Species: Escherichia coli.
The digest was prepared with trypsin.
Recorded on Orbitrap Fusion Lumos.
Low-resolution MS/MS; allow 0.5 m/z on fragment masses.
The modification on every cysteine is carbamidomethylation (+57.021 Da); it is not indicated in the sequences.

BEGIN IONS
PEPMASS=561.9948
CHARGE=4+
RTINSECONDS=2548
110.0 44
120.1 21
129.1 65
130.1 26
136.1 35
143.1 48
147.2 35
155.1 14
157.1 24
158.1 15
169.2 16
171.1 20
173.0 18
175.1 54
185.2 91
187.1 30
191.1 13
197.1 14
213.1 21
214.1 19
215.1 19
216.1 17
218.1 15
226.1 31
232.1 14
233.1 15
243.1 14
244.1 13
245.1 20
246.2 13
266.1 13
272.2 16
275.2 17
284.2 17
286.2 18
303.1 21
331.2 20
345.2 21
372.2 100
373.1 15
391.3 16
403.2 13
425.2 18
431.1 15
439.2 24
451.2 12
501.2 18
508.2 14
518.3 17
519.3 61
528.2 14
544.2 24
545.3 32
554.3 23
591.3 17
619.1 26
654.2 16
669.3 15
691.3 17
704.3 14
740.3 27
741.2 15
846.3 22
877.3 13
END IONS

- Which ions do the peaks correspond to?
  y_1 +R = 175.1; y_3 +YS = 425.2; y_4 +E = 554.3; y_5 +D = 669.3; y_6 +A = 740.3; y_7 +H = 877.3; b_5 = 619.1; b_9++ = 519.3; b_15++ = 846.3; y_2-NH3 = 245.1; b_2-NH3 = 303.1; b_4-H2O = 544.2; b_4-NH3 = 545.3; imm. H = 110.0; imm. Y = 136.1; y_6 M+1 = 741.2

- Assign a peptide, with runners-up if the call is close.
  YRNQGLSMSSDEHADEYSR 99%

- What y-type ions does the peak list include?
  y1, y3, y4, y5, y6 and y7.

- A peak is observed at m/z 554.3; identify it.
  You are looking at y_4 at m/z 554.3, which corresponds to the last 4 residues (EYSR), charge 1+.

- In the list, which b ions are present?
  b5, b9 and b15.

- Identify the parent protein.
  PF03932 family protein CutC (cutC, P67826), residues 209 to 227.